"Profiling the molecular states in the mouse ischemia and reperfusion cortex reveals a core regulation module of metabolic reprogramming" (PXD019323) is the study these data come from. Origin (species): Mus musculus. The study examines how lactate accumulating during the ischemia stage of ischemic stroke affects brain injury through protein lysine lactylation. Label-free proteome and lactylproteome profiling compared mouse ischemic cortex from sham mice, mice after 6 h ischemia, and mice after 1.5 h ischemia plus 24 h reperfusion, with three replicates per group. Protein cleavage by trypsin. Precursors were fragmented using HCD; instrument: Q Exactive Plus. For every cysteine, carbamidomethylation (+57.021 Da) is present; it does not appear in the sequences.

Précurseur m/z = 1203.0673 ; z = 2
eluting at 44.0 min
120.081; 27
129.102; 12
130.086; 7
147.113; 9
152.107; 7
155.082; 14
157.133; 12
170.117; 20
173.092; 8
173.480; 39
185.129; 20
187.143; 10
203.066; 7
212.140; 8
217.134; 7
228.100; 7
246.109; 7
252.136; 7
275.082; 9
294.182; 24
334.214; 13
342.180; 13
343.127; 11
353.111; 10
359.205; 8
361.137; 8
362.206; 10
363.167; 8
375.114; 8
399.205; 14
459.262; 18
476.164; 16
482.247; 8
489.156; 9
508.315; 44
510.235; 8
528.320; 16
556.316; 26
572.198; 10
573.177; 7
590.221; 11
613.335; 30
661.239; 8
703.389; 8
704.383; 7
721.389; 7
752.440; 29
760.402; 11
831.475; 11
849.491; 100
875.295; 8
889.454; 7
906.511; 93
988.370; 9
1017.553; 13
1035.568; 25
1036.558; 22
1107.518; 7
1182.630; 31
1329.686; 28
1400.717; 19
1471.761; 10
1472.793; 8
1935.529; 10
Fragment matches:
immonium F: 120.081
y1-H2O: 129.102
y1-NH3: 130.086
y1: 147.113
int. GP: 155.082
a2: 157.133
int. AT: 173.092
b2: 185.129
int. SD: 203.066
int. TGS-H2O: 228.100
int. TGS: 246.109
int. GPP: 252.136
int. NC: 275.082
y2: 294.182
int. FK(hib)-CO: 334.214
int. PPF: 342.180
int. TGSD: 361.137
int. FK(hib): 362.206
int. GSDD: 375.114
int. GPPF: 399.205
int. PFK(hib): 459.262
y3: 508.315
int. PPFK(hib): 556.316
y5: 752.440
y6: 849.491
y7: 906.511
b10-NH3: 988.370
y8-H2O: 1017.553
y8: 1035.568
y9: 1182.630
y10: 1329.686
y11: 1400.717
y12: 1471.761
Potential peptides: {"LATGSDDNCAAFFEGPPFK(hib)FK": "90%"}
PTMs: hydroxyisobutyrylation on K19
Chemical formula: C110H157N25O34S
Monoisotopic mass: 2404.1045 Da
Matched intensity: 66%
Bond coverage: 12 of 20
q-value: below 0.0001
Protein: WD repeat-containing protein 1 (Wdr1, O88342)